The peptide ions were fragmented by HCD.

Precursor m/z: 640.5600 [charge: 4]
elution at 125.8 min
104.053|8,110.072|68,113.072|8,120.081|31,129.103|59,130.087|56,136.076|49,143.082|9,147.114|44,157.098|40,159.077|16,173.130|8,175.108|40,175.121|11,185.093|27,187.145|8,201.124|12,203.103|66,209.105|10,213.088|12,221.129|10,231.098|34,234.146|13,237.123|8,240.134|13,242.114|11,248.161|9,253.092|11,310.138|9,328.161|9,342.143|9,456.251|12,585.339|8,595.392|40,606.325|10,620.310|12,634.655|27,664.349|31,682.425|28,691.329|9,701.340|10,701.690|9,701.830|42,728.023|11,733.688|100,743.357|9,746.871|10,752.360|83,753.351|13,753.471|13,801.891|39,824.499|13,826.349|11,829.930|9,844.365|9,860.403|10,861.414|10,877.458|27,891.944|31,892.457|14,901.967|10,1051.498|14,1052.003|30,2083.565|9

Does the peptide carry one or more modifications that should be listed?
Yes. Modification list: deamidation on Q21.

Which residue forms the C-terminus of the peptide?
K, that is, lysine.

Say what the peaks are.
147.11 -> y1 +K; 860.40 -> y7; 620.31 -> y10++ +ELH; 701.83 -> y11++ +Y; 752.36 -> y12++ +T; 801.89 -> y13++ +V; 901.97 -> y15++ +SL; 1051.50 -> y18++ +PDS; 701.34 -> y18+++; 733.69 -> y19+++ +P; 203.10 -> b2 +TT; 844.37 -> b9; 129.10 -> y1-H2O; 130.09 -> y1-NH3; 743.36 -> y12-H2O++; 185.09 -> b2-H2O; 242.11 -> b3-H2O; 826.35 -> b9-H2O; 175.11 -> a2; 159.08 -> int. TG; 173.13 -> int. SL-CO; 201.12 -> int. SL; 213.09 -> int. PD; 310.14 -> int. PPD; 110.07 -> imm H; 136.08 -> imm Y; 861.41 -> y7 isotope; 1052.00 -> y18++ isotope

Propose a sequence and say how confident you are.
TTGTPPDSSLVTYELHSRPEQ(deam)DK
Match confidence: very strong

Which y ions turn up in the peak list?
y1, y7, y10, y11, y12, y13, y15, y18 and y19.

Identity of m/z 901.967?
Peak m/z 901.967 -> y15++: the last 15 residues (SLVTYELHSRPEQDK), charge 2+.

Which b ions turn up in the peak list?
b2 and b9.

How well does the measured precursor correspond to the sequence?
m/z calculated: 640.5607. Resulting error: -1.1 ppm.